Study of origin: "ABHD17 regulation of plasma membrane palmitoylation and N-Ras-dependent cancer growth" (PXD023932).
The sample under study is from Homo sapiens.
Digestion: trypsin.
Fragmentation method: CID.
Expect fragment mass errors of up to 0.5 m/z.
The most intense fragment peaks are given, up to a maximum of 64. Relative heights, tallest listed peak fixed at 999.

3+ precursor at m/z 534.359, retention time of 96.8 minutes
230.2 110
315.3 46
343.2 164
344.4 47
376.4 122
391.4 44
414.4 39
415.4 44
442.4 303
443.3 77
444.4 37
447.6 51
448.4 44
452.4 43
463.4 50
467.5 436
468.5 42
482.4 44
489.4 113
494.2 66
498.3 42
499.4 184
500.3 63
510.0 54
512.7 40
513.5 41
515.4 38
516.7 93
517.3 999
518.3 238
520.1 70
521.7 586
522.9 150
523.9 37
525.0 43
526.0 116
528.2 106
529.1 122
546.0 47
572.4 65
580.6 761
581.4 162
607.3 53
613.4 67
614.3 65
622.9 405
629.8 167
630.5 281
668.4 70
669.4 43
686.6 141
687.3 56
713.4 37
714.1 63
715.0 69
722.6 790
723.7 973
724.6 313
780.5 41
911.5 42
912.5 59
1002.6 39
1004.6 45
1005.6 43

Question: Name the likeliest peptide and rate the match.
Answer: [TMT6plex]-IVPELK[TMT6plex]SK[TMT6plex] [good, 95%]

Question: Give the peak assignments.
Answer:
y1+ 376.4
y2+ 463.4
y4++ 467.5
y6++ 580.6
y7++ 629.8
b1+ 343.2
b2+ 442.4
b4+ 668.4
b5++ 391.4
b7++ 613.4
a1+ 315.3
b2+ isotope 443.3

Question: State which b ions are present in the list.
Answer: b1, b2, b4, b5 and b7.

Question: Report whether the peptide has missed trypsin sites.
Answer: The chain stayed uncut after K6, which makes 1.

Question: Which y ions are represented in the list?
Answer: y1, y2, y4, y6 and y7.